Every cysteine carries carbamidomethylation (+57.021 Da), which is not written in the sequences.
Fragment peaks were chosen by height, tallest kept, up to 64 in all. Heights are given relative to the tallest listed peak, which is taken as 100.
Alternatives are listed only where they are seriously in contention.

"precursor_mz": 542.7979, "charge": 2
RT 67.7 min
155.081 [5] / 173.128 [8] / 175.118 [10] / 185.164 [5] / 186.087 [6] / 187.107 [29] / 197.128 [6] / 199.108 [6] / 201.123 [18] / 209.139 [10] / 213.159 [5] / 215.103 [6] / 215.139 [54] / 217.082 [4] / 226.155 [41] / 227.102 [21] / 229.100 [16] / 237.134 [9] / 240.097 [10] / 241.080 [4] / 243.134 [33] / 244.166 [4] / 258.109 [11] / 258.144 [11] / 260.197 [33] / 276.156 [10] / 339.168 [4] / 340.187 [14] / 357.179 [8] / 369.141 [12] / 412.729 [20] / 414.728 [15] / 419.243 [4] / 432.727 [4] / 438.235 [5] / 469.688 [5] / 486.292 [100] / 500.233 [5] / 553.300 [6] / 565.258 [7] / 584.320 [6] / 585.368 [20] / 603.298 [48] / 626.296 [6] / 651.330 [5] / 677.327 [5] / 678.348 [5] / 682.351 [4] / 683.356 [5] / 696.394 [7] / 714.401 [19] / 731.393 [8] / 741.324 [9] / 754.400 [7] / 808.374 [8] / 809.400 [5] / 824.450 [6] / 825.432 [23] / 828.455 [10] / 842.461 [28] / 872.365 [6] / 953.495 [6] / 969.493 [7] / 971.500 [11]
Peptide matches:
1. LEQEVPEIK, 99%
Calculated mass: 1083.5812 Da; Cleavages seen: 6 of 8; Protein: Transcription termination/antitermination protein NusA (nusA, O66618); Location: 186-194; Protein's organism: Aquifex aeolicus; Cleavage: one end was not made by the enzyme; Stretches of unproven order: P6-E7, I8-K9
Fragment assignments: 260.197 y2+ | 486.292 y4+ | 714.401 y6+ | 842.461 y7+ | 971.500 y8+ | 243.134 b2+ | 500.233 b4+ | 696.394 y6-H2O+ | 824.450 y7-H2O+ | 825.432 y7-NH3+ | 412.729 y7-H2O++ | 953.495 y8-H2O+ | 678.348 b6-H2O+ | 808.374 b7-NH3+ | 215.139 a2+ | 197.128 internal VP | 199.108 internal PE-CO | 227.102 internal PE | 240.097 internal EQ-H2O | 258.109 internal EQ | 339.168 internal QEV-H2O | 340.187 internal PEI | 357.179 internal QEV

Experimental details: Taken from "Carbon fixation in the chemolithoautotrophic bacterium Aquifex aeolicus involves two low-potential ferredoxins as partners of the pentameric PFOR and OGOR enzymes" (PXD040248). The sample was obtained from Aquifex aeolicus. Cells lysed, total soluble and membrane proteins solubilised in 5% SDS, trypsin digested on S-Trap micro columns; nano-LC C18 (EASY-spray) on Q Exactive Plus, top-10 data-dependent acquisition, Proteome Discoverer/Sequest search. The sample: strain: VF5; material: cells; medium: SME mineral medium with thiosulfate under H2/CO2; time: late exponential phase; extract: total protein extract (5% SDS), S-Trap digestion. The protease here was trypsin. Ions fragmented via HCD.